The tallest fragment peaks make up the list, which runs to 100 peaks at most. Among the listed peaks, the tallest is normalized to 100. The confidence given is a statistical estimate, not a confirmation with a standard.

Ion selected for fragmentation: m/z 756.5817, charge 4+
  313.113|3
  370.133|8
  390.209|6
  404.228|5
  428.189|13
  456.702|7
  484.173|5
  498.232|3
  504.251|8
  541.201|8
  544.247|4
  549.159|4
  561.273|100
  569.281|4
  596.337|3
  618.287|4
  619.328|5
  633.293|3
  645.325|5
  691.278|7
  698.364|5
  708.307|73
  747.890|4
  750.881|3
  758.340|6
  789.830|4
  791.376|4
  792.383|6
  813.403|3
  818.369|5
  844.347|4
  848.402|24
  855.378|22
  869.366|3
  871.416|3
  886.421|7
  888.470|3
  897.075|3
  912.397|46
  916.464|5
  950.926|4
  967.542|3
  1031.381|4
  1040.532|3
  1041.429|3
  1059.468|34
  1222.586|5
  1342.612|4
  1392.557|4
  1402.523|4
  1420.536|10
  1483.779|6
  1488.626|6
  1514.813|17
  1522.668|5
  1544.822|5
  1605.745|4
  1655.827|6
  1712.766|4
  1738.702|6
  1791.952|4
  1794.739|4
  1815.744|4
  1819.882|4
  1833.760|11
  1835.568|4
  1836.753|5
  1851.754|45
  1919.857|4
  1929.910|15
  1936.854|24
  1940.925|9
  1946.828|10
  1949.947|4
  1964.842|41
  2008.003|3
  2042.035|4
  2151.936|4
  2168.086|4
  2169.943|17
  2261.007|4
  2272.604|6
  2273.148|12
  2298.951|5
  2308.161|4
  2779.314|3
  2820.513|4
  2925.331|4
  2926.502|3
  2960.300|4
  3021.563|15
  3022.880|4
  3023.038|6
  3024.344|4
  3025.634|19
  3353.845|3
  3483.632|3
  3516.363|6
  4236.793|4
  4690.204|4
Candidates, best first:
1. EGSGGGGGM(ox)DDIFSHIFGGGLFGFM(ox)GNQSR	90%
Formula: C129H187N37O44S2
Monoisotopic mass: 3022.2974 Da
Precursor mass error: +0.1 ppm
Explained intensity: 58%
Bond coverage: 11 of 29
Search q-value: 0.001
Source protein: DnaJ homolog subfamily A member 2 (Dnaja2, Q9QYJ0)
Protein's organism: Mus musculus
Neutral mass: 3022.298 Da
Ion assignments: y5 = 561.273, y6 = 708.307, y8 = 912.397, b20 = 1851.754, b21 = 1964.842, y9 = 1059.468, a21 = 1936.854, y8-CH4SO = 848.402, y7 = 855.378, y7^2+ = 428.189, b20-H2O = 1833.760, b15 = 1420.536, b21-H2O = 1946.828, b5-H2O = 370.133, b8-H2O = 541.201, y4 = 504.251, y6-NH3 = 691.278, y8^2+ = 456.702, y3 = 390.209, y12-CH4SO = 1222.586, b7-H2O = 484.173, y7-CH4SO = 791.376, b15-H2O = 1402.523, b19 = 1794.739, y5-NH3 = 544.247, b18^2+ = 869.366, b4-H2O = 313.113

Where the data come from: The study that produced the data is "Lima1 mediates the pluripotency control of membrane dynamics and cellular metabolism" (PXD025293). Derived from Mus musculus. Conditions of this sample: treatment: proximity-dependent biotinylation of Lima1 interactors; extract: anti-biotin antibody enrichment of biotinylated peptides. The protease used was trypsin. Instrument | timsTOF Pro. Where isotope peaks gave a fragment's charge, it was converted to its singly charged m/z.